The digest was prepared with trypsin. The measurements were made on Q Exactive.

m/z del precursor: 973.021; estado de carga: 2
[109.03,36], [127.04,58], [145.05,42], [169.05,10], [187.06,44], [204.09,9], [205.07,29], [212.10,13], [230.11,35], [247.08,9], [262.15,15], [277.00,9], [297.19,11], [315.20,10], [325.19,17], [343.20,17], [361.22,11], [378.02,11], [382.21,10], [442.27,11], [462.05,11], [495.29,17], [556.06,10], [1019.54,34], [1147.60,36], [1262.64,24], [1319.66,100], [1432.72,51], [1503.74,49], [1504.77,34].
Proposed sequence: AGTLVAIGDQSSSNVAIVSR
Chance of being right: 0.99
Mods: none
Formula: C81H141N25O30
Calculated mass: 1944.0276 Da
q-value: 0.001
Precursor neutral mass: 1944.027 Da
Order not fixed by the main ion series: A1-T3, S11-I17, S19-R20
Annotation: [(1319.66, "y13"), (1432.72, "y14"), (1147.60, "y11"), (230.11, "b3"), (1019.54, "y10"), (1262.64, "y12"), (495.29, "b6-H2O"), (343.20, "b4"), (325.19, "b4-H2O"), (262.15, "y2"), (212.10, "b3-H2O"), (361.22, "y3"), (442.27, "b5"), (315.20, "a4")]